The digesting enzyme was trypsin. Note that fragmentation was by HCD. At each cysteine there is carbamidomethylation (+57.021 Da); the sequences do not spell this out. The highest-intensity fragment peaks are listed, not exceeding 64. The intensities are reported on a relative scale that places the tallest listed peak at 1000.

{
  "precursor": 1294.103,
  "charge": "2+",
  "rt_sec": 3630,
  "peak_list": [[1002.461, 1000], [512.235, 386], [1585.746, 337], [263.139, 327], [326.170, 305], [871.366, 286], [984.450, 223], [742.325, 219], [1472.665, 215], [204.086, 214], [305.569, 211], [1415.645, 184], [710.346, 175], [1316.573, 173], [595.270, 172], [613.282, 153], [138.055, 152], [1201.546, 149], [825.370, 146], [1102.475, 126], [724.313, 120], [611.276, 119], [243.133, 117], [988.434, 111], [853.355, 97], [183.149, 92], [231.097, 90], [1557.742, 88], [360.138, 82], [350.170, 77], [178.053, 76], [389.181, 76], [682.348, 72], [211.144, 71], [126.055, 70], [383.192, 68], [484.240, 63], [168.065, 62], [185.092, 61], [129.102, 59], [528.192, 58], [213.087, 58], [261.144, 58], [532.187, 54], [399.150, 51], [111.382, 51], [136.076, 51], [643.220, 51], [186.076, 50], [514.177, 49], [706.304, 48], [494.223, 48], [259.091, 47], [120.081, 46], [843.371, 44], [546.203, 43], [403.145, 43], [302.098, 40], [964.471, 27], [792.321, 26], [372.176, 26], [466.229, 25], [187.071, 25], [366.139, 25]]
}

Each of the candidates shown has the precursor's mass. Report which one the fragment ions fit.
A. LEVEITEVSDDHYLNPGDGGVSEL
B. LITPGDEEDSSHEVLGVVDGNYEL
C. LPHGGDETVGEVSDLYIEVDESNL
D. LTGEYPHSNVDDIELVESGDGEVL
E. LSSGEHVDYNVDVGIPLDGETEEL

E. The number of matched b and y ions is 4 for A, 2 for B, 2 for C, 0 for D and 13 for E.

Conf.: confident
Annotated peaks: y2 261.14, y7 792.32, y9 1002.46, b6 611.28, b7 710.35, b8 825.37, b9 988.43, b10 1102.48, b11 1201.55, b12 1316.57, b13 1415.65, b14 1472.67, b15 1585.75, y2-H2O 243.13, y3-H2O 372.18, y9-H2O 984.45, a7 682.35, a15 1557.74, int IP-CO 183.15, int GE 187.07, int IP 211.14, int ET-H2O 213.09, int ET 231.10, int EE 259.09, int DGE 302.10, int PLD 326.17, int ETE 360.14, int PLDG 383.19, int DGET 403.15, int PLDGE 512.24, int PLDGET 613.28, Imm-Y 136.08